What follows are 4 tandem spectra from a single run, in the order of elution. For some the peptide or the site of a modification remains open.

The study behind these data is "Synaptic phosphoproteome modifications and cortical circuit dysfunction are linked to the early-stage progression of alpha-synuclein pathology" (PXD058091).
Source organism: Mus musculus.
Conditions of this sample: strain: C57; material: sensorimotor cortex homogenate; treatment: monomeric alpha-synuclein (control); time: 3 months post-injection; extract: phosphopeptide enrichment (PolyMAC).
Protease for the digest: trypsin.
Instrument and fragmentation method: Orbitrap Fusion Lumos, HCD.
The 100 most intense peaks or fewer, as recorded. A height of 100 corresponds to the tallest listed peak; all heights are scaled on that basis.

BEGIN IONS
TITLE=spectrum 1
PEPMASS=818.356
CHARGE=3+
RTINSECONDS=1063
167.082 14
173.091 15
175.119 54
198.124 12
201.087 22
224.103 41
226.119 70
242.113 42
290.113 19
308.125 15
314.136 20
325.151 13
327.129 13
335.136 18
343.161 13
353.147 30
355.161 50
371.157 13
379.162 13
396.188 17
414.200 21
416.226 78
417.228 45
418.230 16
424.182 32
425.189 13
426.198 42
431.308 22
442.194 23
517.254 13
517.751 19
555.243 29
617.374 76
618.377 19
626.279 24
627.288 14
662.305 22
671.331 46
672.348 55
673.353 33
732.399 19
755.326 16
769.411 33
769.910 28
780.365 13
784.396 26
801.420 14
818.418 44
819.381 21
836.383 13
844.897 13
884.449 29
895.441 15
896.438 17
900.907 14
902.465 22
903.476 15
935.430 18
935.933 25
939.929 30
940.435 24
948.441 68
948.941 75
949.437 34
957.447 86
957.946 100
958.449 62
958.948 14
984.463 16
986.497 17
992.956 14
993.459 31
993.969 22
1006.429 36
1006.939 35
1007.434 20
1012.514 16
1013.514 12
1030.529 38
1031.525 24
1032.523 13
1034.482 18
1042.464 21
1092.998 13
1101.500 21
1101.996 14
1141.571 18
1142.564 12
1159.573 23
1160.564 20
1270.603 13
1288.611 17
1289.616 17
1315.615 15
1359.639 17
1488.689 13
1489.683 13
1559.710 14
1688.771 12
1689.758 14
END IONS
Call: GPSEAPQEAEAEEGATS(ph)DGEKKR - 95% / GPSEAPQEAEAEEGAT(ph)SDGEKKR - 5%
Too few site-determining ions to place the modification firmly.
Identified fragments (top candidate): y18-98^2 isotope = 957.946, y18-98^2 = 957.447, y5 = 617.374, y18-98^2 2nd isotope = 958.449, y1 = 175.119, int. PQE = 355.161, int. EAPQ = 426.198, b3 = 242.113, b3-18 = 224.103, y10-98 = 1030.529, y18^2 = 1006.429, y18^2 isotope = 1006.939, b5-18 = 424.182, y19-98^2 isotope = 993.459, b4-18 = 353.147, int. PQEAE = 555.243, int. PQEAEA = 626.279, y10-98 isotope = 1031.525, b5 = 442.194, y11-98 = 1159.573, y3 = 431.308, y19-98^2 2nd isotope = 993.969, y8-98 = 902.465, a5 = 414.200, y18^2 2nd isotope = 1007.434, int. PSE = 314.136, y6 = 732.399, y5 isotope = 618.377, y13-98 = 1359.639, y12-98 = 1288.611, y12-98 isotope = 1289.616, y8-98 isotope = 903.476, y7-98 = 801.420, int. PQEAEA isotope = 627.288, y19-98^2 = 992.956, y18-98^2 3rd isotope = 958.948, b4 = 371.157, y14-98 isotope = 1489.683, b5-18 isotope = 425.189, a4 = 343.161, y15-98^2 = 780.365, y10-98 2nd isotope = 1032.523, y14-98 = 1488.689, y16-98^2 = 844.897, y16-98 = 1688.771

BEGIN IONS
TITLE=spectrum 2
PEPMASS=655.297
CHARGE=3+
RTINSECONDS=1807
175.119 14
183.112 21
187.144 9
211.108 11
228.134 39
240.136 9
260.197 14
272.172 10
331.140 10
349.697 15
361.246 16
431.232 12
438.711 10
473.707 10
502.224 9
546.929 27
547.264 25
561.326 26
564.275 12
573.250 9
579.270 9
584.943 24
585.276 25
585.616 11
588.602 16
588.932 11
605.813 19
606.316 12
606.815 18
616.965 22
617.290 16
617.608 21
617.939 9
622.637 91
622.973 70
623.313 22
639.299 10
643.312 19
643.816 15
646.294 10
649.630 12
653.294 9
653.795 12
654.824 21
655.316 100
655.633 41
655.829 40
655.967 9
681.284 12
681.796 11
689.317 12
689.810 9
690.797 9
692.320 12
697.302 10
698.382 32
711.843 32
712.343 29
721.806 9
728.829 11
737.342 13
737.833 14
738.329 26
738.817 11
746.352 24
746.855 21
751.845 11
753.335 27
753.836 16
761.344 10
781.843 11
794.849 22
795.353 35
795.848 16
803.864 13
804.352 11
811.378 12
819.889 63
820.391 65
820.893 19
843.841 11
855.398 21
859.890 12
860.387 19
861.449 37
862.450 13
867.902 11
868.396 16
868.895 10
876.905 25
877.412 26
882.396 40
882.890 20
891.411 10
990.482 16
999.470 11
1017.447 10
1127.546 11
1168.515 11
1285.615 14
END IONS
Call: LNFS(ph)HGTHEYHAETIK - 99%
Identified fragments: precursor-98^3 = 622.637, precursor-98^3 isotope = 622.973, y14-98^2 isotope = 820.391, y14-98^2 = 819.889, b2 = 228.134, y7 = 861.449, y13^2 = 795.353, y12^2 = 711.843, y6 = 698.382, y12^2 isotope = 712.343, b13-98^2 = 753.335, y15-98^2 isotope = 877.412, y5 = 561.326, y15-98^2 = 876.905, y13-98^2 = 746.352, precursor-98^3 2nd isotope = 623.313, y13-98^2 isotope = 746.855, b15-98^2 = 860.387, y11^2 = 643.312, y14-98^2 2nd isotope = 820.893, b13-98^2 isotope = 753.836, y13^2 isotope = 795.848, y8 = 990.482, y3 = 361.246, y6^2 = 349.697, y11^2 isotope = 643.816, y11 = 1285.615, y2 = 260.197, b14-98^2 = 803.864, y7 isotope = 862.450, precursor-17^3 = 649.630, y7^2 = 431.232, y9^2 = 564.275, b11-98^2 isotope = 653.795, b14-18^2 = 843.841, b10-98 = 1168.515, b2-17 = 211.108, y9 = 1127.546, b8-98^2 = 438.711, b11-98^2 = 653.294

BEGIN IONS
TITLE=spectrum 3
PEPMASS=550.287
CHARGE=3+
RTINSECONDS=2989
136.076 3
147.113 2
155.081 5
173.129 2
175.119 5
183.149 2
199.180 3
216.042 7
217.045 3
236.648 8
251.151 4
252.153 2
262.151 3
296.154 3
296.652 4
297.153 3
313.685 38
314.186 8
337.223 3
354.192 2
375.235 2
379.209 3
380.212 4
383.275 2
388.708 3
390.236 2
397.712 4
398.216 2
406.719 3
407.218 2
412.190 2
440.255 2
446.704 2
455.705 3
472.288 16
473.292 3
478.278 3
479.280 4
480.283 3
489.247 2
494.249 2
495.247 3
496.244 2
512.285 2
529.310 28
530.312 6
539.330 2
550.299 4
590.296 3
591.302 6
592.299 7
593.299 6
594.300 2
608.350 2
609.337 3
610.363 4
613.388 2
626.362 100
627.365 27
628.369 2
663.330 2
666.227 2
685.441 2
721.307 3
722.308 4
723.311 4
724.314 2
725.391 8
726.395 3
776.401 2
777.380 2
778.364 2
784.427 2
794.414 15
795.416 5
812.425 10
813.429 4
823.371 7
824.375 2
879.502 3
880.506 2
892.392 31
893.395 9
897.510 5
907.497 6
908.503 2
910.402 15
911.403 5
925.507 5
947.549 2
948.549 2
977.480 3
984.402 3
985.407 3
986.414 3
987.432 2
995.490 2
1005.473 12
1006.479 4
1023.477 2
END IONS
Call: LLRSS(ph)ADSLPGPISR - 55% / LLRS(ph)SADSLPGPISR - 45%
Too few site-determining ions to place the modification firmly.
Identified fragments (top candidate): y6 = 626.362, y6^2 = 313.685, b8-18 = 892.392, y5 = 529.310, y6 isotope = 627.365, y4 = 472.288, b8 = 910.402, b9-18 = 1005.473, b8-98 = 812.425, b8-18 isotope = 893.395, y4^2 = 236.648, y6^2 isotope = 314.186, b7-98 = 725.391, b7 = 823.371, y5 isotope = 530.312, int. PG = 155.081, y1 = 175.119, b9-98 = 925.507, b8 isotope = 911.403, b9-18 isotope = 1006.479, b8-98 isotope = 813.429, b6-98 = 610.363, y6-17 = 609.337, y4 isotope = 473.292, b7-98 isotope = 726.395, y2 = 262.151, b8^2 = 455.705, b8-98^2 = 406.719, a2 = 199.180, b5-98 = 539.330, b3 = 383.275, b7^2 = 412.190, y3 = 375.235, y6-18 = 608.350, y6 2nd isotope = 628.369, b8-18^2 = 446.704, y5-17 = 512.285, b8-98^2 isotope = 407.218, b7 isotope = 824.375

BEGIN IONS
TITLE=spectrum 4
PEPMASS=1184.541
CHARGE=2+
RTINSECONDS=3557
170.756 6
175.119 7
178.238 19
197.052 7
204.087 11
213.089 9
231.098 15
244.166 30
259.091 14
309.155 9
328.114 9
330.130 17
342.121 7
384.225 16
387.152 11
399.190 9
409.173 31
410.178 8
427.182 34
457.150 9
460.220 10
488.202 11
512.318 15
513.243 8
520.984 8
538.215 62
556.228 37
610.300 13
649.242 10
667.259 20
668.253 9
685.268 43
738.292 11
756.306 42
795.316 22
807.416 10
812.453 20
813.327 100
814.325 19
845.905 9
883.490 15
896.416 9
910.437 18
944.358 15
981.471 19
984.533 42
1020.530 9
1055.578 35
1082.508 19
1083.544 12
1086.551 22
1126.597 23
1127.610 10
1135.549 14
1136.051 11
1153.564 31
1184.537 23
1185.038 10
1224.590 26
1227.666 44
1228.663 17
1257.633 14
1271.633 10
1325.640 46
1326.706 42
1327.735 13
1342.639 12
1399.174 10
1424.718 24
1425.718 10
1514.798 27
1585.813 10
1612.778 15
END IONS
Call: (pyro)-QVDTEEAGMVTAATASNVKAS(ph)PK - 99%
Identified fragments: b8 = 813.327, b5-18 = 538.215, y13 = 1325.640, y13-98 = 1227.666, b6 = 685.268, y10-98 = 984.533, b7 = 756.306, b5 = 556.228, y11-98 = 1055.578, b4 = 427.182, y11 = 1153.564, b4-18 = 409.173, y2 = 244.166, y16-98 = 1514.798, y12 = 1224.590, y14 = 1424.718, precursor^2 = 1184.537, b8-18 = 795.316, y8-98 = 812.453, b6-18 = 667.259, b8 isotope = 814.325, y10 = 1082.508, y9 = 981.471, y8 = 910.437, y13-98 isotope = 1228.663, int. EEA = 330.130, y4-98 = 384.225, y5-98 = 512.318, b9 = 944.358, y9-98 = 883.490, int. TE = 231.098, y16 = 1612.778, int. EE = 259.091, precursor-98^2 = 1135.549, y5 = 610.300, int. EEAG = 387.152, precursor-98^2 isotope = 1136.051, b7-18 = 738.292, y17-98 = 1585.813, y14 isotope = 1425.718, precursor^2 isotope = 1185.038, b6-17 = 668.253, int. TE-18 = 213.089, a4 = 399.190, b4-18 isotope = 410.178